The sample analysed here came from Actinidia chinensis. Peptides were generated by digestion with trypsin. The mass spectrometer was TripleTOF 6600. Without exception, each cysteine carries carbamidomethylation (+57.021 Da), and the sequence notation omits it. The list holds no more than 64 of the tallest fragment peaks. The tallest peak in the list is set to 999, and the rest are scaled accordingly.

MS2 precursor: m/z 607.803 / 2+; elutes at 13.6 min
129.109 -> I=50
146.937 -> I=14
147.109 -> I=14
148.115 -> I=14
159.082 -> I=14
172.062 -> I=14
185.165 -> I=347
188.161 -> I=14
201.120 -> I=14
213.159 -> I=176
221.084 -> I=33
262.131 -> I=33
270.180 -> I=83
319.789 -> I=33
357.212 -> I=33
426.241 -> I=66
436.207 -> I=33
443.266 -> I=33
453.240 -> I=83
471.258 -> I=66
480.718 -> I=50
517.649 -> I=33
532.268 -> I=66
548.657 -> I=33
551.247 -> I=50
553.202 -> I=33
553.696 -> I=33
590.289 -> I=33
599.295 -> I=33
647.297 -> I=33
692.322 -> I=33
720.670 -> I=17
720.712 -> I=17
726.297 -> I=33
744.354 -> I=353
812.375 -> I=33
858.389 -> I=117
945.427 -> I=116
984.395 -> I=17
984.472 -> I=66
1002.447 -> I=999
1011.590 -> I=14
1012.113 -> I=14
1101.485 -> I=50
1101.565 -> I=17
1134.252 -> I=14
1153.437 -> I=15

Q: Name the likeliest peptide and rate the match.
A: IVGSNPDEQQK - almost certain, 99%

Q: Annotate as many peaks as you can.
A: 532.27: y4 | 647.30: y5 | 744.35: y6 | 858.39: y7 | 945.43: y8 | 1002.45: y9 | 213.16: b2 | 270.18: b3 | 357.21: b4 | 471.26: b5 | 812.38: b8 | 453.24: b5-18 | 185.17: a2 | 599.30: prec-17^2

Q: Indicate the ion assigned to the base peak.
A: Assignment for m/z 1002.447: y9, i.e. the last 9 residues (GSNPDEQQK), charge 1+.

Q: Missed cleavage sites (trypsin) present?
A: No.